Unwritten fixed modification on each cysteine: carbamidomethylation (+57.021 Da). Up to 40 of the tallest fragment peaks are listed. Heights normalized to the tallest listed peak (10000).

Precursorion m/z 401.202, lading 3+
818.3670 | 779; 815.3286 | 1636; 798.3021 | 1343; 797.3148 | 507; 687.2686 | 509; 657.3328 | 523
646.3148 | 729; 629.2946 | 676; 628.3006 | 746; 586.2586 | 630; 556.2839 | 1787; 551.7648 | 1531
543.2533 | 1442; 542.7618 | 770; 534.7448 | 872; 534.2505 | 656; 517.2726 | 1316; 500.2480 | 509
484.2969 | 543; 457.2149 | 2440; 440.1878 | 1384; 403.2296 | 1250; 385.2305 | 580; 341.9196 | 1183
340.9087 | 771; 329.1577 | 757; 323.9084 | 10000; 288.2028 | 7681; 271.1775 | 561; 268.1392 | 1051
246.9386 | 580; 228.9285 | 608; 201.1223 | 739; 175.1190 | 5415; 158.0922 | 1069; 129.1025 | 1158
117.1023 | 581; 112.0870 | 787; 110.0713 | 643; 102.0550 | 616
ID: VQRGDENDIR, probability 99%
Modifications: none | Elemental formula: C47H80N18O19 | Calculated mass: 1200.5847 Da | Bond coverage: 7 of 9 | Measured neutral mass: 1200.584 Da | Order not shown by the fragments: Q2-R3, G4-D5
Marked peaks:
175.1190 y1
288.2028 y2
403.2296 y3
517.2726 y4
646.3148 y5
818.3670 y7
551.7648 y9++
556.2839 b5
158.0922 y1-NH3
271.1775 y2-NH3
500.2480 y4-NH3
628.3006 y5-H2O
629.2946 y5-NH3
542.7618 y9-H2O++
543.2533 y9-NH3++
329.1577 int. RGD
457.2149 int. QRGD
102.0550 Imm-E
112.0870 Imm-R-NH3

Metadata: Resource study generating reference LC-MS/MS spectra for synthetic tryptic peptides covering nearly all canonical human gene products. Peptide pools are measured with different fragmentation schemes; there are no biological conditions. Sample conditions: run type: standard. The fragmentation method was HCD. The sample consists of synthetic peptides.